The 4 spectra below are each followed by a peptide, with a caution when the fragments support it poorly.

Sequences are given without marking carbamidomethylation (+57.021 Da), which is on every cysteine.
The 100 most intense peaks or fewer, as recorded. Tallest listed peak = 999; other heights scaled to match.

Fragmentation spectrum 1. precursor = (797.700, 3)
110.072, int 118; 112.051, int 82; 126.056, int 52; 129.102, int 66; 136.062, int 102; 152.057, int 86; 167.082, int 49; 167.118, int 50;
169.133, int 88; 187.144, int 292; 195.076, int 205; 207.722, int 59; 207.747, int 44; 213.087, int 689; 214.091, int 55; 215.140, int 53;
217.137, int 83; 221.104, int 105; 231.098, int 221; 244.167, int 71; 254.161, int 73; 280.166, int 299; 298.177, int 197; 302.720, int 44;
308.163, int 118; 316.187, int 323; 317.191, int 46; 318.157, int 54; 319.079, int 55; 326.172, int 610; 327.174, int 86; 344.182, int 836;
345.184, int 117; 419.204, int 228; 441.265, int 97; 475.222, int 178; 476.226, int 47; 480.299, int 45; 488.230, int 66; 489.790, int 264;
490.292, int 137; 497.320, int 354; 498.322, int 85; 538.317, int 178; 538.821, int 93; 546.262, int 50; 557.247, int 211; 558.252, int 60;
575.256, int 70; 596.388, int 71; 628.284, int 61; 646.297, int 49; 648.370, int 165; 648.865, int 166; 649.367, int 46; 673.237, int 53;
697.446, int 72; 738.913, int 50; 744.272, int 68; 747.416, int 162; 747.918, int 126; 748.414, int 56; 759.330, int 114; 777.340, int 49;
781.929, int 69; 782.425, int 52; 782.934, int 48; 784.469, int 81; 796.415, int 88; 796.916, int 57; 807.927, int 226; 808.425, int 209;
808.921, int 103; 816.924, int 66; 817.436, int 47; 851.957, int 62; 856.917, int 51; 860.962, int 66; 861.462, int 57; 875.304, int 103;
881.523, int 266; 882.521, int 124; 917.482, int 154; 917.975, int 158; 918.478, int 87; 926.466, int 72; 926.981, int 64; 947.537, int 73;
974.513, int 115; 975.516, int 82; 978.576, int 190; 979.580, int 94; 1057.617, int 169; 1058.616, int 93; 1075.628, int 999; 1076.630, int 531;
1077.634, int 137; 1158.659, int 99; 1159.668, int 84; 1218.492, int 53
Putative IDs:
1) (ac)-STIMASS(ph)PTHT(ph)PPPSTVPRPK | 90%
2) (ac)-STIMAS(ph)SPTHT(ph)PPPSTVPRPK | 10%
Backbone bonds with an ion: 11 of 20 | Neutral mass: 2390.078 Da
Annotated peaks (first sequence):
| m/z | ion |
|---|---|
| 110.072 | H immonium |
| 129.102 | y1-H2O |
| 187.144 | int TI-CO |
| 213.087 | b2-H2O |
| 214.091 | b2-H2O iso1 |
| 215.140 | int TI |
| 231.098 | b2 |
| 244.167 | y2 |
| 254.161 | int PR |
| 280.166 | int TVP-H2O |
| 298.177 | int TVP |
| 316.187 | a3 |
| 317.191 | a3 iso1 |
| 319.079 | int HT(ph) |
| 326.172 | b3-H2O |
| 327.174 | b3-H2O iso1 |
| 344.182 | b3 |
| 345.184 | b3 iso1 |
| 441.265 | y8 2+ |
| 475.222 | b4 |
| 476.226 | b4 iso1 |
| 480.299 | y4-NH3 |
| 489.790 | y9 2+ |
| 490.292 | y9 2+ iso1 |
| 497.320 | y4 |
| 498.322 | y4 iso1 |
| 538.317 | y10 2+ |
| 538.821 | y10 2+ iso1 |
| 546.262 | b5 |
| 596.388 | y5 |
| 648.370 | y12-H3PO4 2+ |
| 747.416 | y14-H3PO4 2+ |
| 747.918 | y14-H3PO4 2+ iso1 |
| 748.414 | y14-H3PO4 2+ iso2 |
| 784.469 | y7 |
| 881.523 | y8 |
| 882.521 | y8 iso1 |
| 978.576 | y9 |
| 979.580 | y9 iso1 |
| 1057.617 | y10-H2O |
| 1058.616 | y10-H2O iso1 |
| 1075.628 | y10 |
| 1076.630 | y10 iso1 |
| 1077.634 | y10 iso2 |
| 1158.659 | y11-H3PO4 |
| 1159.668 | y11-H3PO4 iso1 |
| 1218.492 | b11-H3PO4 |

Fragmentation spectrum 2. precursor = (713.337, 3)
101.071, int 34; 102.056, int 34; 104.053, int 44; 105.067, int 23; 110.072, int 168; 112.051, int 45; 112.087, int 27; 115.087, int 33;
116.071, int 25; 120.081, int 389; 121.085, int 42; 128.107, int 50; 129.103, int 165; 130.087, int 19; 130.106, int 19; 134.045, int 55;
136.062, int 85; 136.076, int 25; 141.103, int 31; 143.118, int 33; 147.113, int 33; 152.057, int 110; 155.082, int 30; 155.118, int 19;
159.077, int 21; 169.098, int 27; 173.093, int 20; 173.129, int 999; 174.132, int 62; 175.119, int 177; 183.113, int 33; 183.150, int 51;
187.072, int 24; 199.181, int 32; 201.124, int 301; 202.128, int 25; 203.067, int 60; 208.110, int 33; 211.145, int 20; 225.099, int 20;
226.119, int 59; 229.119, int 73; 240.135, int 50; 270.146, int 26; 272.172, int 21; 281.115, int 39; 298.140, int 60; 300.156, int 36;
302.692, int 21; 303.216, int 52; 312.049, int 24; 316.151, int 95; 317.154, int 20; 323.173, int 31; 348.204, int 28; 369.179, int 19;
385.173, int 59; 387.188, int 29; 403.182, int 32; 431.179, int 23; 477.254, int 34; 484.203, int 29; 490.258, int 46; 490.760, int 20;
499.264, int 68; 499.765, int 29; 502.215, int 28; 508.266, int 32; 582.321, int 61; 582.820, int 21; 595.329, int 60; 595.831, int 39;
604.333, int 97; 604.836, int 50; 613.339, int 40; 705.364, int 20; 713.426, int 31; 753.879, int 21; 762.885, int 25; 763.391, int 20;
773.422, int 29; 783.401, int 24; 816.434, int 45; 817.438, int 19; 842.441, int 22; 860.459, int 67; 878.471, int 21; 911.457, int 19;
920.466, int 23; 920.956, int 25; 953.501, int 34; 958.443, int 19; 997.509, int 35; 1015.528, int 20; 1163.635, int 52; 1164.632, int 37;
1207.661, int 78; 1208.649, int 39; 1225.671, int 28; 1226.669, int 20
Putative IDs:
1) SIDSIDAMPLHSS(ph)NTSVKR | 40%
2) SIDSIDAMPLHSSNTS(ph)VKR | 30%
3) SIDSIDAMPLHSSNT(ph)SVKR | 20%
4) SIDSIDAMPLHS(ph)SNTSVKR | 10%
Neutral mass: 2136.989 Da
Annotated peaks (first sequence):
| m/z | ion |
|---|---|
| 104.053 | M immonium |
| 110.072 | H immonium |
| 112.087 | R-NH3 immonium |
| 159.077 | int DA-CO |
| 173.129 | a2 |
| 174.132 | a2 iso1 |
| 175.119 | y1 |
| 183.113 | b2-H2O |
| 183.150 | int PL-CO |
| 187.072 | int DA |
| 201.124 | b2 |
| 202.128 | b2 iso1 |
| 203.067 | int DS |
| 211.145 | int PL |
| 225.099 | int HS |
| 229.119 | int ID |
| 298.140 | b3-H2O |
| 300.156 | int IDA |
| 303.216 | y2 |
| 316.151 | b3 |
| 317.154 | b3 iso1 |
| 348.204 | int PLH |
| 385.173 | b4-H2O |
| 387.188 | int SIDA |
| 403.182 | b4 |
| 431.179 | int DSID |
| 499.264 | y9-H3PO4 2+ |
| 499.765 | y9-H3PO4 2+ iso1 |
| 604.333 | y11-H3PO4 2+ |
| 604.836 | y11-H3PO4 2+ iso1 |
| 705.364 | y13-H3PO4 2+ |
| 762.885 | y14-H3PO4 2+ |
| 763.391 | y14-H3PO4 2+ iso1 |
| 773.422 | y7-H3PO4 |
| 860.459 | y8-H3PO4 |
| 920.466 | y17-H3PO4 2+ |
| 958.443 | y8 |
| 997.509 | y9-H3PO4 |
| 1207.661 | y11-H3PO4 |

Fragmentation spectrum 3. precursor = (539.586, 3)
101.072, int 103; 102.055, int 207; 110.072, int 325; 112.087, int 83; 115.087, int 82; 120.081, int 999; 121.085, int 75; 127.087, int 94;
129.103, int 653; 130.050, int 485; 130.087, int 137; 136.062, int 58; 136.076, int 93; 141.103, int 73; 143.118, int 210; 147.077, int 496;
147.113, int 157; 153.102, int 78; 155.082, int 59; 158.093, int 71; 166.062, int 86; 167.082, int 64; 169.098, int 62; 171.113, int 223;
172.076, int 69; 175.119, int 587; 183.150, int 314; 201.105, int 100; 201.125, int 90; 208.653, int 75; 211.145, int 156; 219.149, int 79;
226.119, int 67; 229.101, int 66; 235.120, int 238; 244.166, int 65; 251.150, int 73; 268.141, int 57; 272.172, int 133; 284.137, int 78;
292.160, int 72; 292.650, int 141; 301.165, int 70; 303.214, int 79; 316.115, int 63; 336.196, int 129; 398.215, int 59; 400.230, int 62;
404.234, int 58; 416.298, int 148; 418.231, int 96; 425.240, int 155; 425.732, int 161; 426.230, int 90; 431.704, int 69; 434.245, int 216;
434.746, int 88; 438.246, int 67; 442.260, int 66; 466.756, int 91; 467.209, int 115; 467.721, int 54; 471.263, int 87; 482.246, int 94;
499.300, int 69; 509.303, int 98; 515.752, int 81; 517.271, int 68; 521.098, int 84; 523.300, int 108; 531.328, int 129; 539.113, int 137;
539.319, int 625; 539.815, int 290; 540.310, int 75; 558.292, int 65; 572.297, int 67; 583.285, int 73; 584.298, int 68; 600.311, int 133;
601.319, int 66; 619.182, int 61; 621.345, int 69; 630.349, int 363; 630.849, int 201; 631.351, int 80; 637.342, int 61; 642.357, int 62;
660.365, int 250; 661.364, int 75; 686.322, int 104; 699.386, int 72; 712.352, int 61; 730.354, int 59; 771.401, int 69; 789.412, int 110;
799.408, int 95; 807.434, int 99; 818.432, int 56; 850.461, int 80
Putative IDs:
1) QRQS(ph)FTEEDLKR | 75%
2) QRQSFT(ph)EEDLKR | 25%
Neutral mass: 1615.736 Da
Annotated peaks (first sequence):
| m/z | ion |
|---|---|
| 101.072 | a1 |
| 102.055 | E immonium |
| 112.087 | R-NH3 immonium |
| 120.081 | F immonium |
| 121.085 | F immonium iso1 |
| 158.093 | y1-NH3 |
| 175.119 | y1 |
| 208.653 | y3 2+ |
| 268.141 | b2-NH3 |
| 303.214 | y2 |
| 416.298 | y3 |
| 482.246 | b4-H3PO4 |
| 531.328 | y4 |
| 642.357 | y5-H2O |
| 660.365 | y5 |
| 661.364 | y5 iso1 |
| 771.401 | y6-H2O |
| 789.412 | y6 |

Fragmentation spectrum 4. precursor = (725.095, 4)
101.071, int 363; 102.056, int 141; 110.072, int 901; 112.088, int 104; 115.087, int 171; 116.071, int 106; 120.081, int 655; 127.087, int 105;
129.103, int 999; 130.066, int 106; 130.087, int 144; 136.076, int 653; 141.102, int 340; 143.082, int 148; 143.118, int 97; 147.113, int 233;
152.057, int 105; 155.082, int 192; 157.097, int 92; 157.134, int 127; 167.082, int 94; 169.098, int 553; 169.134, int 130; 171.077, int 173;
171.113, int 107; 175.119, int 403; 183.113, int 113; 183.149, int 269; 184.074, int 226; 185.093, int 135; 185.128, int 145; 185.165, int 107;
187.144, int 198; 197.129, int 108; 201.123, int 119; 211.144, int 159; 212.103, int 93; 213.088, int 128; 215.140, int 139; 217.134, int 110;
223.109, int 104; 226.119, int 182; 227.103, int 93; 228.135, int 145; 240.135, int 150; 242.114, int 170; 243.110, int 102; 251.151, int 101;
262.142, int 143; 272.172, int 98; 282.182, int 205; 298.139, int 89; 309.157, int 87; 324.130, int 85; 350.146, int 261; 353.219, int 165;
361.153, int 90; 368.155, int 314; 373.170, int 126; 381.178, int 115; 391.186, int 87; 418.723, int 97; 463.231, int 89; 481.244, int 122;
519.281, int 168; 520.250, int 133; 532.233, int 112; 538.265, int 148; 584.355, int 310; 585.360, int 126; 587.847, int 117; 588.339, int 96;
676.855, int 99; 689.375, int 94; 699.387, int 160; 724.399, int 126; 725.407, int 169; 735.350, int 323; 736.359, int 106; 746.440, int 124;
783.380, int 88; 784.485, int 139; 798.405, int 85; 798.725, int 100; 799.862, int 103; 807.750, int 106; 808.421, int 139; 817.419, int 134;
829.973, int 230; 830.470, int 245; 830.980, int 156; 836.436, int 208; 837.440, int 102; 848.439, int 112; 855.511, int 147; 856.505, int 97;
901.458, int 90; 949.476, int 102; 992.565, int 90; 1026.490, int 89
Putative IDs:
1) ETHLGPLSS(ph)PFSRSPSTSTITDKEDK | 45%
2) ETHLGPLSSPFSRS(ph)PSTSTITDKEDK | 15%
3) ETHLGPLS(ph)SPFSRSPSTSTITDKEDK | 10%
4) ETHLGPLSSPFSRSPSTS(ph)TITDKEDK | 5%
Neutral mass: 2896.351 Da
Annotated peaks (first sequence):
| m/z | ion |
|---|---|
| 102.056 | a1 |
| 110.072 | H immonium |
| 112.088 | R-NH3 immonium |
| 120.081 | F immonium |
| 129.103 | y1-H2O |
| 130.087 | y1-NH3 |
| 147.113 | y1 |
| 212.103 | y5 3+ |
| 213.088 | b2-H2O |
| 262.142 | y2 |
| 309.157 | b6-H2O 2+ |
| 350.146 | b3-H2O |
| 368.155 | b3 |
| 373.170 | y3-H2O |
| 391.186 | y3 |
| 463.231 | b4-H2O |
| 481.244 | b4 |
| 519.281 | y4 |
| 520.250 | b5-H2O |
| 538.265 | b5 |
| 735.350 | y6 |
| 736.359 | y6 iso1 |
| 817.419 | b8-H2O |
| 848.439 | y7 |
| 949.476 | y8 |
| 1026.490 | y19-H3PO4 2+ |

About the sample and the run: Sampled organism(s): Neurospora crassa. Protease for the digest: trypsin. Run on Q Exactive.